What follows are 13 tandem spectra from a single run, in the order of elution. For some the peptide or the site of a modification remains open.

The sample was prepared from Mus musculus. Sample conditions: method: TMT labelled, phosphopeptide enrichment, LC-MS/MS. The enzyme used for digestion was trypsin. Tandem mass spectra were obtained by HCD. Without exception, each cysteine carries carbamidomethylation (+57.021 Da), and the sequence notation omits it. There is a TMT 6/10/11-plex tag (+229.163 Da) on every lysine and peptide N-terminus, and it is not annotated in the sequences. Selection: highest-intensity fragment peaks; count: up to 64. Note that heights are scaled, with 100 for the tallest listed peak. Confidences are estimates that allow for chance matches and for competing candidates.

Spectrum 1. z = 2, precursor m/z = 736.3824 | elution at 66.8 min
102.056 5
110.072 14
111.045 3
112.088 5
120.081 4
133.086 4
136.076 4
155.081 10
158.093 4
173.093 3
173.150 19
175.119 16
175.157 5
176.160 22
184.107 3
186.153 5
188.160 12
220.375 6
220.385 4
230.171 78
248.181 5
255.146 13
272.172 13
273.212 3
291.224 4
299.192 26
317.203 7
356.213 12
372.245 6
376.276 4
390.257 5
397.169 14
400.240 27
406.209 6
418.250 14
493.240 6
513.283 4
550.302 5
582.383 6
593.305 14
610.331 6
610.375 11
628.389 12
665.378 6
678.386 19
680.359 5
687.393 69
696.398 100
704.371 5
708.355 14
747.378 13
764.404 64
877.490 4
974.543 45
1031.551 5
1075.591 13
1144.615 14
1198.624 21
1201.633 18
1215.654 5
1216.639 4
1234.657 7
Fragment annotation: 175.119 [y(1)+ +R], 272.172 [y(2)+ +P], 513.283 [y(5)+ +PGS], 610.331 [y(6)+ +P], 764.404 [y(8)+ +PG], 877.490 [y(9)+ +L], 974.543 [y(10)+ +P], 1075.591 [y(11)+ +T], 397.169 [b(1)+ +S(+79.97)], 708.355 [b(4)+ +TPL], 158.093 [y(1)-NH3+], 255.146 [y(2)-NH3+], 593.305 [y(6)-NH3+], 747.378 [y(8)-NH3+], 400.240 [b(2)-H3PO4+], 610.375 [b(4)-H3PO4+], 680.359 [a(4)+], 687.393 [precursor-H3PO4++], 406.209 [int(PGPPG)], 493.240 [int(PGPPGS)], 112.088 [R-NH3 immonium], 230.171 [whole tag]
Call: S(+79.97)TPLPGPPGSPR [95%]
Calculated mass: 1470.7435 Da | Precursor neutral mass: 1470.750 Da | Order taken from the database: P5-G6, P8-S10

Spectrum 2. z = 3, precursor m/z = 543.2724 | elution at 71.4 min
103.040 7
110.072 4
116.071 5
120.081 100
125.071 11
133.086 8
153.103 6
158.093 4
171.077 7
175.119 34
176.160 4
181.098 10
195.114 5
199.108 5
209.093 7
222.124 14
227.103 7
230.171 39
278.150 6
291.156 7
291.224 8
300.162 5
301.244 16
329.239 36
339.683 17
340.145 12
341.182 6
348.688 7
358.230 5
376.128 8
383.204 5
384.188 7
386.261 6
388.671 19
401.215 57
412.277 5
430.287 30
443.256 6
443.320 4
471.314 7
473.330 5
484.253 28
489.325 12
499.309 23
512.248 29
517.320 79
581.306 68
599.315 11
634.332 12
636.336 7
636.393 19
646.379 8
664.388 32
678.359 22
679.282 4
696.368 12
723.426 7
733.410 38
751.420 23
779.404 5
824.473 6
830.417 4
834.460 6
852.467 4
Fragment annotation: 175.119 [y(1)+ +R], 401.215 [y(3)+ +PE], 679.282 [y(5)+ +PT(+79.97)], 340.145 [y(5)++], 388.671 [y(6)++ +P], 329.239 [b(1)+ +V], 430.287 [b(2)+ +T], 517.320 [b(3)+ +S], 664.388 [b(4)+ +F], 751.420 [b(5)+ +S], 852.467 [b(6)+ +T], 158.093 [y(1)-NH3+], 383.204 [y(3)-H2O+], 384.188 [y(3)-NH3+], 484.253 [y(4)-H3PO4+], 581.306 [y(5)-H3PO4+], 291.156 [y(5)-H3PO4++], 678.359 [y(6)-H3PO4+], 339.683 [y(6)-H3PO4++], 779.404 [y(7)-H3PO4+], 412.277 [b(2)-H2O+], 499.309 [b(3)-H2O+], 646.379 [b(4)-H2O+], 733.410 [b(5)-H2O+], 834.460 [b(6)-H2O+], 301.244 [a(1)+], 489.325 [a(3)+], 636.393 [a(4)+], 723.426 [a(5)+], 824.473 [a(6)+], 181.098 [int(TP-H2O)], 195.114 [int(PP)], 199.108 [int(TP)], 209.093 [int(PE-H2O)], 227.103 [int(PE)], 376.128 [int(PPT(+79.97))], 120.081 [F immonium], 230.171 [whole tag]
Call: VTSFSTPPT(+79.97)PER [99%]
Calculated mass: 1626.7857 Da | Precursor neutral mass: 1626.795 Da | Order taken from the database: P8-T9, P10-E11

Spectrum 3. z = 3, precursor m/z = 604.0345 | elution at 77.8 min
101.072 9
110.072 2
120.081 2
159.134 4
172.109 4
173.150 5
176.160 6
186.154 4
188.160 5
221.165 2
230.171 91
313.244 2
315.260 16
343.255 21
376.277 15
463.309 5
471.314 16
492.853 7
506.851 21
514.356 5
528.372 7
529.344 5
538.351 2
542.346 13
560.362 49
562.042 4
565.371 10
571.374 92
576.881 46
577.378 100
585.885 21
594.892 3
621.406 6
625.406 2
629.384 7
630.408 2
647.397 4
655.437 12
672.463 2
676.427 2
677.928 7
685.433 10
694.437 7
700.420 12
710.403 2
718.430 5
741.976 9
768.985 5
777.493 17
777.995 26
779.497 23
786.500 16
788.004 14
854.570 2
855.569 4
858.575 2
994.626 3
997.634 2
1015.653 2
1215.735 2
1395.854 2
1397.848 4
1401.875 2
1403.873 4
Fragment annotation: 376.277 [y(1)+ +K], 463.309 [y(2)+ +S], 560.362 [y(3)+ +P], 343.255 [b(1)+ +I], 471.314 [b(2)+ +Q], 542.346 [b(3)+ +A], 655.437 [b(4)+ +L], 506.851 [b(5)++ +K], 629.384 [y(4)-H3PO4+], 700.420 [y(5)-H3PO4+], 529.344 [y(6)-H3PO4++], 585.885 [y(7)-H3PO4++], 621.406 [y(8)-H3PO4++], 685.433 [y(9)-H3PO4++], 576.881 [b(7)-H3PO4++], 625.406 [b(8)-H3PO4++], 315.260 [a(1)+], 514.356 [a(3)+], 571.374 [precursor-H3PO4+++], 101.072 [Q immonium], 230.171 [whole tag]
Call: IQALKAS(+79.97)PSK [99%]
Calculated mass: 1809.0734 Da | Precursor neutral mass: 1809.082 Da | Order taken from the database: A6-S7

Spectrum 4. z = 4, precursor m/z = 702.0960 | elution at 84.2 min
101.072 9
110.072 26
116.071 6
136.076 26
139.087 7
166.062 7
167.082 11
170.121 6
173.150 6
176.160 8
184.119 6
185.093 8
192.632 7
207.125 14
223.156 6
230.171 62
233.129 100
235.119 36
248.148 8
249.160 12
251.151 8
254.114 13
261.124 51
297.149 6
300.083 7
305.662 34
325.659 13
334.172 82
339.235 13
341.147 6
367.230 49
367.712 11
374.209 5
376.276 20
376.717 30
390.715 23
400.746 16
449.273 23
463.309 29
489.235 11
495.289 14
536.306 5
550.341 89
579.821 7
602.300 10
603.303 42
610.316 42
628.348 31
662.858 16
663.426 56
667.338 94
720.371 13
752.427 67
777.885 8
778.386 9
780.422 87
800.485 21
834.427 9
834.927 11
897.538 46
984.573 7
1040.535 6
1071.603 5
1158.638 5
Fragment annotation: 376.276 [y(1)+ +K], 463.309 [y(2)+ +S], 550.341 [y(3)+ +S], 663.426 [y(4)+ +L], 800.485 [y(5)+ +H], 400.746 [y(5)++], 897.538 [y(6)+ +P], 449.273 [y(6)++], 984.573 [y(7)+ +S], 1071.603 [y(8)+ +S], 536.306 [y(8)++], 1158.638 [y(9)+ +S], 579.821 [y(9)++], 628.348 [y(10)++ +P], 367.230 [b(1)+ +H], 184.119 [b(1)++], 495.289 [b(2)+ +Q], 248.148 [b(2)++], 610.316 [b(3)+ +D], 305.662 [b(3)++], 667.338 [b(4)+ +G], 334.172 [b(4)++], 780.422 [b(5)+ +L], 390.715 [b(5)++], 1040.535 [b(7)+ +PY], 223.156 [y(2)-H2O++], 662.858 [y(11)-H3PO4++], 720.371 [y(12)-H3PO4++], 777.885 [y(13)-H3PO4++], 834.427 [y(14)-H3PO4++], 297.149 [b(3)-NH3++], 325.659 [b(4)-NH3++], 339.235 [a(1)+], 752.427 [a(5)+], 167.082 [int(PS-H2O)], 185.093 [int(PS)], 207.125 [int(PH-CO)], 233.129 [int(PY-CO)], 235.119 [int(PH)], 251.151 [int(HL)], 261.124 [int(PY)], 374.209 [int(LPY)], 489.235 [int(PYID)], 101.072 [Q immonium], 110.072 [H immonium], 136.076 [Y immonium], 230.171 [whole tag], 778.386 [y(13)-H3PO4++ M+1], 834.927 [y(14)-H3PO4++ M+1]
Call: HQDGLPYIDDS(+79.97)PSSSPHLSSK [99%]
Calculated mass: 2804.3424 Da | Precursor neutral mass: 2804.355 Da | Order taken from the database: P6-Y7, I8-S11

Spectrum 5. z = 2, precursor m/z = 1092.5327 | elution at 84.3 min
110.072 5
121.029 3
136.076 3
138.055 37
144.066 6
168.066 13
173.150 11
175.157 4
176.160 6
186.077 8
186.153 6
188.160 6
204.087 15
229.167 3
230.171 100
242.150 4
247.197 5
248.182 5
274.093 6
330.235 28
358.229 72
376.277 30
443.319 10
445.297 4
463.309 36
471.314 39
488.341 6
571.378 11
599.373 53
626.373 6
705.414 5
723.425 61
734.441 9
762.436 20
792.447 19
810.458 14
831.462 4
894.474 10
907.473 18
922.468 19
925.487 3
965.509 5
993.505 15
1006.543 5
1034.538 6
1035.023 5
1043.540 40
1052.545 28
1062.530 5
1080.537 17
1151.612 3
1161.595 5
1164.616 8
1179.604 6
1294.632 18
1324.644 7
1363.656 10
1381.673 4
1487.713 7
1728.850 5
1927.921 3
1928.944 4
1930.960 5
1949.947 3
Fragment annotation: 376.277 [y(1)+ +K], 463.309 [y(2)+ +S], 626.373 [y(3)+ +Y], 723.425 [y(4)+ +P], 358.229 [b(1)+ +Q], 471.314 [b(2)+ +L], 599.373 [b(3)+ +Q], 762.436 [b(4)+ +Y], 922.468 [b(5)+ +C], 993.505 [b(6)+ +A], 1080.537 [b(7)+ +S], 1179.604 [b(8)+ +V], 1294.632 [b(9)+ +D], 445.297 [y(2)-H2O+], 705.414 [y(4)-H2O+], 792.447 [y(5)-H3PO4+], 907.473 [y(6)-H3PO4+], 1006.543 [y(7)-H3PO4+], 1164.616 [y(9)-H3PO4+], 1324.644 [y(10)-H3PO4+], 1487.713 [y(11)-H3PO4+], 1728.850 [y(13)-H3PO4+], 1062.530 [b(7)-H2O+], 1161.595 [b(8)-H2O+], 1363.656 [b(10)-H3PO4+], 330.235 [a(1)+], 443.319 [a(2)+], 571.378 [a(3)+], 734.441 [a(4)+], 894.474 [a(5)+], 965.509 [a(6)+], 1052.545 [a(7)+], 1151.612 [a(8)+], 1043.540 [precursor-H3PO4++], 242.150 [int(LQ)], 136.076 [Y immonium], 230.171 [whole tag]
Call: QLQYCASVDS(+79.97)PYSK [99%]
Calculated mass: 2183.0376 Da | Precursor neutral mass: 2183.051 Da | Order taken from the database: none

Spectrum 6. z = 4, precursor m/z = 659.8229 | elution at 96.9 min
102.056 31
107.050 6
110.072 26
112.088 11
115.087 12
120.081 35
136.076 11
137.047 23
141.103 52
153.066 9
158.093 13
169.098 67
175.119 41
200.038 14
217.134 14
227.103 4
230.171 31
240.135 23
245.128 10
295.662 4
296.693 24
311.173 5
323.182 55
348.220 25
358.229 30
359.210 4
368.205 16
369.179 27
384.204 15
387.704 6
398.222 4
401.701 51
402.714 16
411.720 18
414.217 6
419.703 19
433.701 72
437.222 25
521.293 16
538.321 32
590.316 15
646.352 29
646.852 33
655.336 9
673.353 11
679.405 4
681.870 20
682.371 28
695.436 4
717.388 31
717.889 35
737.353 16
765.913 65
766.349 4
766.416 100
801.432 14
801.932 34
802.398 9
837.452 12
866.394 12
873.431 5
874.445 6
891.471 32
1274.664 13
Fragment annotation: 175.119 [y(1)+ +R], 891.471 [y(8)+], 646.352 [y(11)++ +PFR], 681.870 [y(12)++ +A], 717.388 [y(13)++ +A], 765.913 [y(14)++ +P], 801.432 [y(15)++ +A], 358.229 [b(1)+ +Q], 521.293 [b(2)+ +Y], 158.093 [y(1)-NH3+], 245.128 [y(2)-NH3+], 874.445 [y(8)-NH3+], 1274.664 [y(11)-NH3+], 673.353 [y(12)-NH3++], 590.316 [b(3)-H3PO4+], 737.353 [b(4)-H3PO4+], 866.394 [b(5)-H3PO4+], 240.135 [int(AAP)], 311.173 [int(AAPA)], 369.179 [int(EAAP)], 102.056 [E immonium], 112.088 [R-NH3 immonium], 120.081 [F immonium], 136.076 [Y immonium], 230.171 [whole tag], 646.852 [y(11)++ M+1], 682.371 [y(12)++ M+1], 717.889 [y(13)++ M+1], 766.416 [y(14)++ M+1]
Call: QYS(+79.97)M(+15.99)EAAPAAPFRPSQGFLSR [99%]
Calculated mass: 2635.2457 Da | Precursor neutral mass: 2635.262 Da | Order taken from the database: S3-A6, P11-R13, P14-S20

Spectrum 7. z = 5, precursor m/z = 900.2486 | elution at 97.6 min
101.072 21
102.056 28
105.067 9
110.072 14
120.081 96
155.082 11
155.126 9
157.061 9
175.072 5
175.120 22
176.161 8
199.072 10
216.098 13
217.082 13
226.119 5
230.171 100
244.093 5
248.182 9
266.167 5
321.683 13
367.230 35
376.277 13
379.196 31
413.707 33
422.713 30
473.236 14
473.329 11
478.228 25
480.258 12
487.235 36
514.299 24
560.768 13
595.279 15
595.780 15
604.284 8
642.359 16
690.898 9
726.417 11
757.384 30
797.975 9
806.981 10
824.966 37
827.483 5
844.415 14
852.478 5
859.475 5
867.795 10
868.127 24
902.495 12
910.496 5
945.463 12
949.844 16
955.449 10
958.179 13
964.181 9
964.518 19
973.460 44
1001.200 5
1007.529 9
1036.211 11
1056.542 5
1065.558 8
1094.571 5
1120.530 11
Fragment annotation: 175.120 [y(1)+ +R], 480.258 [y(4)+ +YAA], 824.966 [y(13)++], 367.230 [b(1)+ +H], 514.299 [b(2)+ +F], 642.359 [b(3)+ +Q], 321.683 [b(3)++], 757.384 [b(4)+ +D], 379.196 [b(4)++], 844.415 [b(5)+ +S], 422.713 [b(5)++], 973.460 [b(6)+ +E], 487.235 [b(6)++], 1120.530 [b(7)+ +F], 560.768 [b(7)++], 604.284 [b(8)++ +S], 859.475 [y(14)-H3PO4++], 413.707 [b(5)-H2O++], 955.449 [b(6)-H2O+], 478.228 [b(6)-H2O++], 595.279 [b(8)-H2O++], 945.463 [a(6)+], 157.061 [int(SS-H2O)], 175.072 [int(SS)], 199.072 [int(SE-H2O)], 216.098 [int(SQ)], 217.082 [int(SE)], 244.093 [int(QD)], 101.072 [Q immonium], 102.056 [E immonium], 110.072 [H immonium], 120.081 [F immonium], 230.171 [whole tag], 595.780 [b(8)-H2O++ M+1]
Call: HFQDSEFSSSQGEDENVAKTS(+79.97)PTASVNKIEYAAR [70%]; else HFQDSEFSS(+79.97)SQGEDENVAKTSPTASVNKIEYAAR [5%]
Precursor neutral mass: 4496.207 Da

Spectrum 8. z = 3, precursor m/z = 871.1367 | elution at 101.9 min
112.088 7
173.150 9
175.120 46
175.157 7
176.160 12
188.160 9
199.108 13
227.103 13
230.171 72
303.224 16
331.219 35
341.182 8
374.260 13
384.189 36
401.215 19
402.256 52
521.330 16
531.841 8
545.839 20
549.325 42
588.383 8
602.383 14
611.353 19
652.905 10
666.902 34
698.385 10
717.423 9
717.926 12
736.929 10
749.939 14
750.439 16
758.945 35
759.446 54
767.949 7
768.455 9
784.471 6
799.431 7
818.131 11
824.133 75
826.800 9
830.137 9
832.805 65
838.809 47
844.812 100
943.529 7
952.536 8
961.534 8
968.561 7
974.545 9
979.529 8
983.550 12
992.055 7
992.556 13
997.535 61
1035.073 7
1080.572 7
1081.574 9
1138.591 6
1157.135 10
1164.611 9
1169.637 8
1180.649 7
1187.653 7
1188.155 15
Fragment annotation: 175.120 [y(1)+ +R], 401.215 [y(3)+ +PE], 611.353 [y(5)+ +PL], 698.385 [y(6)+ +S], 799.431 [y(7)+ +T], 997.535 [y(9)+ +PT], 331.219 [b(1)+ +T], 402.256 [b(2)+ +A], 549.325 [b(3)+ +F], 545.839 [b(6)++ +PSK], 602.383 [b(7)++ +L], 666.902 [b(8)++ +E], 717.423 [b(9)++ +T], 384.189 [y(3)-NH3+], 341.182 [y(6)-NH3++], 979.529 [y(9)-H2O+], 1080.572 [y(10)-H3PO4+], 758.945 [b(10)-H3PO4++], 303.224 [a(1)+], 374.260 [a(2)+], 521.330 [a(3)+], 112.088 [R-NH3 immonium], 230.171 [whole tag], 717.926 [b(9)++ M+1], 759.446 [b(10)-H3PO4++ M+1], 1081.574 [y(10)-H3PO4+ M+1]
Call: TAFPSKLETT(+79.97)PTTSPLPER [95%]
Calculated mass: 2610.3712 Da | Precursor neutral mass: 2610.388 Da | Order taken from the database: P4-K6, P11-T12, P15-L16, P17-E18

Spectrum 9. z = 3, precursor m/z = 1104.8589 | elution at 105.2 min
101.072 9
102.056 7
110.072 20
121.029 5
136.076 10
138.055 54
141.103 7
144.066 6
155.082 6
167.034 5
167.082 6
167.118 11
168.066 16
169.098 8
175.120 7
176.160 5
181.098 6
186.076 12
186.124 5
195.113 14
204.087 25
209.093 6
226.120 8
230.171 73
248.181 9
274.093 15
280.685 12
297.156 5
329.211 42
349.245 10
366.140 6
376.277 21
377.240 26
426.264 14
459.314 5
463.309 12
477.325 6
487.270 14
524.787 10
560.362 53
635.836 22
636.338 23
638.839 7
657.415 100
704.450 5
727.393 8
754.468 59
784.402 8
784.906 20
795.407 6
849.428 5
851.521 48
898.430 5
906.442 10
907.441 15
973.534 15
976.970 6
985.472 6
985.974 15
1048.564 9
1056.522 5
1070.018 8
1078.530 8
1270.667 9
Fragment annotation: 376.277 [y(1)+ +K], 463.309 [y(2)+ +S], 560.362 [y(3)+ +P], 280.685 [y(3)++], 657.415 [y(4)+ +P], 329.211 [y(4)++], 754.468 [y(5)+ +P], 851.521 [y(6)+ +P], 426.264 [y(6)++], 377.240 [b(1)+ +F], 973.534 [b(6)+], 487.270 [b(6)++], 1270.667 [b(9)-H3PO4+], 635.836 [b(9)-H3PO4++], 349.245 [a(1)+], 141.103 [int(PA-CO)], 155.082 [int(GP)], 167.118 [int(PP-CO)], 169.098 [int(PA)], 195.113 [int(PP)], 226.120 [int(QP)], 297.156 [int(PAQ)], 101.072 [Q immonium], 102.056 [E immonium], 230.171 [whole tag], 636.338 [b(9)-H3PO4++ M+1]
Call: FPVREDLS(+79.97)DVTDEDT(+79.97)GPAQPPPPSK [50%]; else FPVREDLS(+79.97)DVT(+79.97)DEDTGPAQPPPPSK [40%]
Precursor neutral mass: 3311.555 Da

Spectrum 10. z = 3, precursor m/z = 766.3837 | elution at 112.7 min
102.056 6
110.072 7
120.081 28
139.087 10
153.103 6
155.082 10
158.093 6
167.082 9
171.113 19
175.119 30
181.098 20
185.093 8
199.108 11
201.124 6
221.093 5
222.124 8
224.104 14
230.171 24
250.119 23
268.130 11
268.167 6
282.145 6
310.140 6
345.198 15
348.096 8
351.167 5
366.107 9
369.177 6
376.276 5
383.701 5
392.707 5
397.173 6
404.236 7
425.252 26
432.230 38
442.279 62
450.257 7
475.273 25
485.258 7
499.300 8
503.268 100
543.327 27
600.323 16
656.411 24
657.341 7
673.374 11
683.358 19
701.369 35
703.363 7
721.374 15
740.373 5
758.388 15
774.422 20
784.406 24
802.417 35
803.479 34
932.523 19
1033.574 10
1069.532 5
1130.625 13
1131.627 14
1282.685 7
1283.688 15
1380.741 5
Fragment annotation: 175.119 [y(1)+ +R], 442.279 [y(4)+ +PGL], 543.327 [y(5)+ +T], 656.411 [y(6)+ +L], 803.479 [y(7)+ +F], 932.523 [y(8)+ +E], 1033.574 [y(9)+ +T], 1130.625 [y(10)+ +P], 345.198 [b(1)+ +D], 432.230 [b(2)+ +S], 503.268 [b(3)+ +A], 600.323 [b(4)+ +P], 701.369 [b(5)+ +T], 802.417 [b(6)+ +T], 158.093 [y(1)-NH3+], 425.252 [y(4)-NH3+], 485.258 [b(3)-H2O+], 683.358 [b(5)-H2O+], 784.406 [b(6)-H2O+], 1069.532 [b(9)-H3PO4+], 404.236 [a(2)+], 475.273 [a(3)+], 673.374 [a(5)+], 774.422 [a(6)+], 155.082 [int(PG)], 171.113 [int(GL)], 181.098 [int(PT-H2O)], 199.108 [int(PT)], 268.167 [int(PGL)], 348.096 [int(PTS(+79.97)-H2O)], 366.107 [int(PTS(+79.97))], 102.056 [E immonium], 120.081 [F immonium], 230.171 [whole tag], 1131.627 [y(10)+ M+1]
Call: DSAPTTPTS(+79.97)PTEFLTPGLR [80%]; else DSAPTTPT(+79.97)SPTEFLTPGLR [10%]; else DSAPTT(+79.97)PTSPTEFLTPGLR [5%]
Precursor neutral mass: 2296.129 Da

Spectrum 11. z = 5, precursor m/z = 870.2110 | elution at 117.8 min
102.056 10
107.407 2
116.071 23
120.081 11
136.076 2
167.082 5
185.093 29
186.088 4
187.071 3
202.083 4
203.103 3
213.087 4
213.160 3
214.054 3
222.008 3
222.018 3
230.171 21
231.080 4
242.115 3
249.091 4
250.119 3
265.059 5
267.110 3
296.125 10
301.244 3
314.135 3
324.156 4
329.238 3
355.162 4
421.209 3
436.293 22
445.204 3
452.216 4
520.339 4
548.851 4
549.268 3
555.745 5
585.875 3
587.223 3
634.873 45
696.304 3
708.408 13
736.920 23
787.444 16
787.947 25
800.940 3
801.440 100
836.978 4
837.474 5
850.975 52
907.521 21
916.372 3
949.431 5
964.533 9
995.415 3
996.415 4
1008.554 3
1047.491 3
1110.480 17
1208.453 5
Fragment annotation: 116.071 [y(1)+ +P], 1208.453 [y(10)+], 329.238 [b(1)+ +V], 436.293 [b(5)++], 520.339 [b(7)++ +PA], 548.851 [b(8)++ +G], 634.873 [b(10)++ +GD], 708.408 [b(11)++ +F], 736.920 [b(12)++ +G], 801.440 [b(13)++ +E], 850.975 [b(14)++ +V], 907.521 [b(15)++ +L], 964.533 [b(16)++ +N], 185.093 [y(2)-H3PO4+], 265.059 [y(2)-H2O+], 314.135 [y(3)-H3PO4+], 916.372 [y(8)-H3PO4+], 1110.480 [y(10)-H3PO4+], 301.244 [a(1)+], 186.088 [int(AN)], 187.071 [int(GE)], 202.083 [int(NS)], 203.103 [int(TT)], 213.160 [int(VL)], 231.080 [int(TM(+15.99)-H2O)], 249.091 [int(TM(+15.99))], 324.156 [int(EPP)], 355.162 [int(PEQ)], 421.209 [int(EPPP)], 452.216 [int(PPEQ)], 549.268 [int(PPPEQ)], 696.304 [int(PPPEQM(+15.99))], 102.056 [E immonium], 120.081 [F immonium], 230.171 [whole tag]
Call: VGGAKPAGGDFGEVLNSTANATSTM(+15.99)TTEPPPEQM(+15.99)TES(+79.97)P [80%]; else VGGAKPAGGDFGEVLNSTANATSTM(+15.99)TTEPPPEQM(+15.99)T(+79.97)ESP [10%]
Precursor neutral mass: 4346.019 Da

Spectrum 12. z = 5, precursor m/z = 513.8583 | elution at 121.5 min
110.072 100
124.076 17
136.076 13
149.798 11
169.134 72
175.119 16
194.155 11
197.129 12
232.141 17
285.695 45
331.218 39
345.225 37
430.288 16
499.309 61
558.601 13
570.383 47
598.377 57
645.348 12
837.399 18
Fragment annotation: 175.119 [y(1)+ +R], 232.141 [y(2)+ +G], 345.225 [y(3)+ +L], 645.348 [y(5)+ +YH], 837.399 [y(14)++], 558.601 [y(14)+++], 331.218 [b(1)+ +T], 430.288 [b(2)+ +V], 499.309 [b(3)-H3PO4+], 598.377 [b(4)-H3PO4+], 169.134 [int(VP-CO)], 197.129 [int(VP)], 110.072 [H immonium], 136.076 [Y immonium]
Call: TVS(+79.97)VPVEGRPHGEHEYHLGR [90%]
Calculated mass: 2564.2488 Da | Precursor neutral mass: 2564.255 Da | Order taken from the database: S3-V6, E7-E15, Y16-H17

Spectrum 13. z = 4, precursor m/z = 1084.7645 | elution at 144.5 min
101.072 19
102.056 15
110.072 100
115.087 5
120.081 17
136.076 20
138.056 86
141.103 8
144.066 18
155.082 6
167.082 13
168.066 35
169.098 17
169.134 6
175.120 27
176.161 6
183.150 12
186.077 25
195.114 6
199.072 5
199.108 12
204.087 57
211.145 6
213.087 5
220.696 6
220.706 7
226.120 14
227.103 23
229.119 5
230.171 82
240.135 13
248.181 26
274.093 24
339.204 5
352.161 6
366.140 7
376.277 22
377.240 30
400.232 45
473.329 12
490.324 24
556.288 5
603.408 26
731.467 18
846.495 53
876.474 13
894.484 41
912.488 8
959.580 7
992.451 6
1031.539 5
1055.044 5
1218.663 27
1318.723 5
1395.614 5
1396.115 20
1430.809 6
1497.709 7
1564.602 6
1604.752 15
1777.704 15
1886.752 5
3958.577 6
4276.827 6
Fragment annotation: 175.120 [y(1)+ +R], 400.232 [y(3)+ +PQ], 992.451 [y(9)+], 377.240 [b(1)+ +F], 490.324 [b(2)+ +I], 603.408 [b(3)+ +L], 731.467 [b(4)+ +Q], 846.495 [b(5)+ +D], 959.580 [b(6)+ +L], 1218.663 [b(9)+ +GSD], 1430.809 [b(11)+ +VI], 556.288 [y(5)-H3PO4+], 894.484 [y(9)-H3PO4+], 1031.539 [y(10)-H3PO4+], 240.135 [int(PAA)], 339.204 [int(PAAV)], 352.161 [int(VDH)], 101.072 [Q immonium], 102.056 [E immonium], 110.072 [H immonium], 120.081 [F immonium], 136.076 [Y immonium], 230.171 [whole tag]
Call: FILQDLGSDVIPEDDEERGELYDDVDHPAAVSS(+79.97)PQR [75%]; else FILQDLGSDVIPEDDEERGELYDDVDHPAAVS(+79.97)SPQR [15%]
Precursor neutral mass: 4335.029 Da